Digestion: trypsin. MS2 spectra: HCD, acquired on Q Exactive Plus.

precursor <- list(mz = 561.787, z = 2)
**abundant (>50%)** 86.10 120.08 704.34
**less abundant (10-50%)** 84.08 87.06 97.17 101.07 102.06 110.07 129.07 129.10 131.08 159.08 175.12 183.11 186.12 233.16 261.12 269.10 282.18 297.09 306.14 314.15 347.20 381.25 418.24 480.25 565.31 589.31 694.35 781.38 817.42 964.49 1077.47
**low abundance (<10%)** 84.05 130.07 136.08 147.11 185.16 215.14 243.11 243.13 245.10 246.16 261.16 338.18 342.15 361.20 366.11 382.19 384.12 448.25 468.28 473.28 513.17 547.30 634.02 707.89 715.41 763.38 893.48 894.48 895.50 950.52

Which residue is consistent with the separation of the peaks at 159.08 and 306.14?
Difference 147.06, in line with phenylalanine (F) (residue mass 147.07).

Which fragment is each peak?
mz,ion
84.05,immonium E-H2O
86.10,immonium L/I
102.06,immonium E
120.08,immonium F
131.08,a(2)
159.08,b(2)
175.12,y(1)
306.14,b(3)
361.20,y(2)
589.31,y(4)
704.34,y(5)
817.42,y(6)
964.49,y(7)

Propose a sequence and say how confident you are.
SAFLDEVWR [high]
Apparently also in the isolation window: C[Nethylmaleimide]LSEFATAR (2+, m/z 561.77): y(2) 246.16, b(2) 342.15, y(3) 347.20, y(4) 418.24, y(5) 565.31, y(6) 694.35, y(7) 781.38